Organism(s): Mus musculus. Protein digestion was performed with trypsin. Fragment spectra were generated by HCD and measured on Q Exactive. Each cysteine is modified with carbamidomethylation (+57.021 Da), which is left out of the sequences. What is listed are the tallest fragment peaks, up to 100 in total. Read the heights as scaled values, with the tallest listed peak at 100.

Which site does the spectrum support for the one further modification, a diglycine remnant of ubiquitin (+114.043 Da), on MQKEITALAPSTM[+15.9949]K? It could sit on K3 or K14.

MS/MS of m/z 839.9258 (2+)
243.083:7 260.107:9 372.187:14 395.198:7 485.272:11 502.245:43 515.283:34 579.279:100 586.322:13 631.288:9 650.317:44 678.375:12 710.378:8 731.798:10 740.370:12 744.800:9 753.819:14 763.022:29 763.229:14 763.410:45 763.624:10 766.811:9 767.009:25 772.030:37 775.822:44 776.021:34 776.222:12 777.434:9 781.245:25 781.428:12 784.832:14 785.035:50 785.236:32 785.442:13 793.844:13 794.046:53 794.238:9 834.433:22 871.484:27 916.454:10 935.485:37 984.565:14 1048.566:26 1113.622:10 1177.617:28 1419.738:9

y5+ at 579.279, y6+ at 650.317 and y7+ at 763.410 can be explained by K3 but not by K14. site: K3 | peptide: MQK[+114.0429]EITALAPSTM[+15.9949]K.

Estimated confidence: 99%
Assigned peaks: b2-NH3+ = 243.083, b2+ = 260.107, internal K[+114.0429]E = 372.187, y3+ = 395.198, internal K[+114.0429]EI = 485.272, b3+ = 502.245, b8++ = 515.283, y5+ = 579.279, y6-CH4SO+ = 586.322, b4+ = 631.288, y6+ = 650.317, y12-CH4SO++ = 678.375, y12++ = 710.378, y7+ = 763.410, y8+ = 834.433, y9-CH4SO+ = 871.484, b7+ = 916.454, y9+ = 935.485, y10-CH4SO+ = 984.565, y10+ = 1048.566, y11+ = 1177.617, y12+ = 1419.738